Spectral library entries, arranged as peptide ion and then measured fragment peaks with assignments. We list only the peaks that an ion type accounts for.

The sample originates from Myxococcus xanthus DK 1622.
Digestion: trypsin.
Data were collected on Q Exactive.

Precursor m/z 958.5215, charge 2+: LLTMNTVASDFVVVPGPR
175.119 [7] "y_1"
198.088 [4] "internal-NT-H2O"
199.181 [15] "a_2"
201.124 [3] "internal-TV"
205.101 [5] "internal-TM-CO"
215.139 [5] "internal-LT"
216.098 [6] "internal-NT"
227.176 [22] "b_2"
233.096 [6] "internal-TM"
246.091 [3] "internal-MN"
310.213 [17] "b_3-H2O"
328.223 [27] "b_3"
329.128 [5] "internal-TMN-H2O"
329.191 [3] "y_3"
347.139 [13] "internal-TMN"
409.220 [9] "y_4-NH3"
426.246 [86] "y_4"
441.253 [4] "b_4-H2O"
448.185 [6] "internal-TMNT"
460.222 [4] "internal-LTMN"
525.315 [33] "y_5"
573.309 [3] "b_5"
624.386 [18] "y_6"
656.341 [6] "b_6-H2O"
657.326 [3] "b_6-NH3"
674.355 [4] "b_6"
723.452 [10] "y_7"
756.393 [3] "b_7-NH3"
870.520 [24] "y_8"
914.460 [4] "b_9-NH3"
985.547 [16] "y_9"
1072.579 [49] "y_10"
1125.606 [3] "y_11-H2O"
1143.617 [100] "y_11"
1242.686 [40] "y_12"
1325.728 [3] "y_13-H2O"
1343.733 [26] "y_13"
1439.766 [4] "y_14-H2O"
1440.756 [7] "y_14-NH3"
1457.774 [30] "y_14"
1588.816 [9] "y_15"
1689.867 [7] "y_16"
Match confidence: confident

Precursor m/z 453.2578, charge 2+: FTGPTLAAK
70.066 [16] "P immonium"
74.061 [15] "T immonium"
84.082 [7] "K-NH3 immonium"
86.097 [65] "L/I immonium"
115.087 [2] "internal-AA-CO"
120.081 [100] "F immonium"
129.102 [19] "y_1-H2O"
130.087 [5] "y_1-NH3"
143.082 [2] "internal-AA"
147.113 [11] "y_1"
155.082 [2] "internal-GP"
159.077 [3] "internal-TG"
197.129 [5] "internal-TL-H2O"
199.108 [2] "internal-PT"
201.124 [2] "y_2-NH3"
215.139 [3] "internal-TL"
218.150 [4] "y_2"
221.129 [29] "a_2"
231.113 [5] "b_2-H2O"
238.119 [2] "internal-TGP-H2O"
249.123 [8] "b_2"
256.129 [2] "internal-TGP"
288.134 [3] "b_3-H2O"
289.187 [8] "y_3"
300.690 [7] "y_6(2+)"
357.214 [4] "internal-TLAA"
402.270 [4] "y_4"
503.320 [7] "y_5"
600.372 [5] "y_6"
657.394 [20] "y_7"
758.441 [7] "y_8"
Match confidence: confident